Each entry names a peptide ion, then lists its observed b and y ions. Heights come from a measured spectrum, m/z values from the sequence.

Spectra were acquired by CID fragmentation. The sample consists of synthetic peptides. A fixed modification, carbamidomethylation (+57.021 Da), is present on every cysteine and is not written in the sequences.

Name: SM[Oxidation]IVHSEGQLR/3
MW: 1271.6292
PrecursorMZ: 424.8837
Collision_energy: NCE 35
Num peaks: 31
175.119 1 y1
208.634 1 y3^2+
235.075 17 b2
237.145 2 y4^2+
288.203 2 y2
292.647 5 b5^2+
301.666 1 y5^2+
336.163 2 b6^2+
345.182 6 y6^2+
348.159 8 b3
400.684 7 b7^2+
413.712 35 y7^2+
416.262 23 y3
429.195 1 b8^2+
447.227 2 b4
463.246 24 y8^2+
473.283 13 y4
493.224 1 b9^2+
519.788 100 y9^2+
549.766 1 b10^2+
584.286 6 b5
593.306 14 y10^2+
602.326 4 y5
671.318 1 b6
689.358 10 y6
800.361 1 b7
826.417 2 y7
857.382 1 b8
925.485 1 y8
985.441 1 b9
1038.569 1 y9

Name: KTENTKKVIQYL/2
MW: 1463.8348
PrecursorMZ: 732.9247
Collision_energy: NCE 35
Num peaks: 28
230.150 1 b2
295.165 3 y2
359.193 2 b3
382.239 2 y6^2+
423.224 4 y3
446.287 3 y7^2+
465.274 2 b8^2+
473.235 15 b4
521.816 5 b9^2+
536.308 5 y4
553.832 4 y9^2+
574.283 5 b5
585.846 62 b10^2+
618.353 9 y10^2+
635.376 10 y5
667.377 100 b11^2+
668.877 46 y11^2+
702.378 21 b6
763.471 5 y6
830.473 10 b7
891.566 5 y7
929.541 18 b8
992.614 5 y8
1042.625 34 b9
1106.657 8 y9
1170.684 6 b10
1235.699 4 y10
1336.747 3 y11

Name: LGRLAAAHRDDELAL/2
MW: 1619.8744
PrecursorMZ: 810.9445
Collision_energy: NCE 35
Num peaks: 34
316.223 1 y3
327.208 4 b7^2+
327.214 4 b3
416.214 1 y7^2+
440.298 1 b4
445.266 1 y4
473.788 7 b9^2+
511.335 4 b5
520.262 2 y9^2+
531.302 43 b10^2+
555.781 1 y10^2+
560.293 1 y5
582.372 6 b6
588.815 100 b11^2+
591.299 1 y11^2+
653.337 32 b12^2+
653.409 32 b7
675.320 1 y6
709.879 12 b13^2+
725.892 8 y13^2+
745.397 28 b14^2+
754.402 49 y14^2+
790.468 6 b8
831.421 3 y7
946.569 1 b9
968.480 5 y8
1039.517 4 y9
1061.596 1 b10
1110.554 4 y10
1176.623 1 b11
1181.591 4 y11
1294.675 7 y12
1305.666 1 b12
1450.776 1 y13